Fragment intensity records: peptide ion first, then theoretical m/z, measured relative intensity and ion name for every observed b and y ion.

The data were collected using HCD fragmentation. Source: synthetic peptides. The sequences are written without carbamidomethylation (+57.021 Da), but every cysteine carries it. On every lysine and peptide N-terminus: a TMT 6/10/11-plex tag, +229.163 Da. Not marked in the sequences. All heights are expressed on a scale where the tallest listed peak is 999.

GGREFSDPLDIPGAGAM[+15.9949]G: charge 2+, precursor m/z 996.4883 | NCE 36
1641.843 10 <b14>
1570.806 10 <b13>
1416.732 130 <b11>
1303.648 809 <b10>
1188.621 30 <b9>
1014.492 20 <y11>
978.484 999 <b7>
885.455 60 <b16++>
863.457 30 <b6>
849.936 80 <b15++>
821.425 50 <b14++>
785.907 60 <b13++>
757.396 40 <b12++>
708.870 140 <b11++>
689.329 50 <y8>
652.328 819 <b10++>
629.357 20 <b4>
594.814 40 <b9++>
576.245 460 <y7>
500.314 30 <b3>
479.192 20 <y6>
422.170 20 <y5>
351.133 20 <y4>
294.112 30 <y3>
223.075 120 <y2>

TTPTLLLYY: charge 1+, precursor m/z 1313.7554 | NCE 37
1132.682 20 <b8>
969.618 210 <b7>
856.534 709 <b6>
743.450 999 <b5>
630.366 739 <b4>
529.318 10 <b3>
432.266 669 <b2>
345.145 20 <y2>
331.218 420 <b1>

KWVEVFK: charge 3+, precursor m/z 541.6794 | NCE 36
1247.755 46 <b6>
1100.687 116 <b5>
1036.603 232 <y6>
1001.618 163 <b4>
872.576 46 <b3>
850.524 209 <y5>
773.507 93 <b2>
751.455 720 <y4>
624.381 186 <b6++>
622.413 488 <y3>
587.428 139 <b1>
550.847 395 <b5++>
523.344 558 <y2>
501.313 999 <b4++>
436.792 627 <b3++>
387.257 674 <b2++>
376.276 372 <y1>
294.218 465 <b1++>

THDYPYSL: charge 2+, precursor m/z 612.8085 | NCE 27
1006.483 110 <b6>
843.420 10 <b5>
746.367 999 <b4>
642.313 70 <y5>
583.304 320 <b3>
547.261 240 <b7++>
503.745 410 <b6++>
479.250 440 <y4>
468.277 40 <b2>
422.214 450 <b5++>
382.197 30 <y3>
373.687 460 <b4++>
331.218 20 <b1>
219.134 140 <y2>
132.102 20 <y1>

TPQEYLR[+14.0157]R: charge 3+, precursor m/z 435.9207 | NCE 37
975.537 30 <y7>
848.435 90 <b5>
750.426 40 <y5>
685.372 260 <b4>
621.383 60 <y4>
566.322 70 <b7++>
556.329 300 <b3>
488.272 749 <y7++>
458.320 40 <y3>
439.746 40 <y6++>
375.716 30 <y5++>
331.218 999 <b1>
311.195 420 <y4++>
229.664 40 <y3++>
175.119 669 <y1>

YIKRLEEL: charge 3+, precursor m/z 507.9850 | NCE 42
659.372 64 <y5>
565.361 161 <y7++>
510.342 32 <b4++>
508.819 193 <y6++>
506.318 258 <b2>
432.291 999 <b3++>
393.234 838 <b1>
261.145 32 <y2>
132.102 483 <y1>

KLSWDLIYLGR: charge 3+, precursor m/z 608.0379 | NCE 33
1235.678 30 <y10>
1122.594 50 <y9>
1088.651 10 <b5>
1035.562 50 <y8>
849.483 110 <y7>
824.497 40 <b10++>
795.987 20 <b9++>
739.445 160 <b8++>
734.456 300 <y6>
700.512 10 <b2>
657.913 430 <b7++>
621.372 130 <y5>
601.371 559 <b6++>
544.829 999 <b5++>
508.288 150 <y4>
487.315 60 <b4++>
394.276 250 <b3++>
350.760 170 <b2++>
345.224 50 <y3>
294.218 150 <b1++>
232.140 40 <y2>
175.119 240 <y1>

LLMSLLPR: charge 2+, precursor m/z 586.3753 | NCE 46
900.579 20 <b6>
829.496 150 <y7>
787.495 190 <b5>
716.412 100 <y6>
674.411 999 <b4>
587.379 649 <b3>
585.372 100 <y5>
498.340 70 <y4>
456.338 579 <b2>
385.256 90 <y3>
343.254 619 <b1>
272.172 480 <y2>
175.119 370 <y1>

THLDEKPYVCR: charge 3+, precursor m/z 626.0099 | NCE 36
1295.661 91 <y8>
851.455 363 <b10++>
825.430 182 <b5>
773.406 454 <y10++>
771.440 91 <b9++>
721.906 182 <b8++>
704.876 272 <y9++>
696.388 726 <b4>
694.334 454 <y5>
648.334 182 <y8++>
591.848 454 <b6++>
590.821 999 <y7++>
526.300 272 <y6++>
468.277 272 <b2>
331.218 363 <b1>
175.119 999 <y1>

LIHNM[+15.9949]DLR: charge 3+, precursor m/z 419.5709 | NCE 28
664.308 100 <y5>
593.397 100 <b3>
550.265 50 <y4>
541.797 20 <b7++>
485.255 599 <b6++>
457.729 10 <y7++>
456.338 519 <b2>
427.741 90 <b5++>
403.230 80 <y3>
401.187 60 <y6++>
354.224 370 <b4++>
343.254 150 <b1>
332.658 60 <y5++>
297.202 420 <b3++>
288.203 999 <y2>
175.119 80 <y1>

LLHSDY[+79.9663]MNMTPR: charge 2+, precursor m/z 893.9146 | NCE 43
1194.432 50 <y9>
992.373 110 <y7>
795.456 200 <b5>
749.343 40 <y6>
680.429 40 <b4>
642.288 120 <b8++>
618.303 50 <y5>
593.397 160 <b3>
585.267 30 <b7++>
519.747 330 <b6++>
504.260 60 <y4>
456.338 450 <b2>
373.219 100 <y3>
343.254 999 <b1>
272.172 430 <y2>
175.119 230 <y1>

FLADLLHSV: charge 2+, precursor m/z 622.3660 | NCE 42
902.555 110 <b6>
789.471 360 <b5>
676.387 999 <b4>
561.360 80 <b3>
490.323 140 <b2>
377.239 210 <b1>
342.177 150 <y3>
205.118 40 <y2>
118.086 10 <y1>

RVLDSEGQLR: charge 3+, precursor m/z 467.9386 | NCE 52
929.525 10 <b6>
917.469 10 <y8>
804.385 40 <y7>
713.451 70 <b4>
689.358 100 <y6>
602.326 40 <y5>
598.424 30 <b3>
493.777 40 <b7++>
485.340 30 <b2>
473.283 260 <y4>
465.266 90 <b6++>
416.262 30 <y3>
400.745 100 <b5++>
386.271 120 <b1>
357.229 709 <b4++>
299.716 80 <b3++>
288.203 160 <y2>
243.174 90 <b2++>
193.639 739 <b1++>
175.119 999 <y1>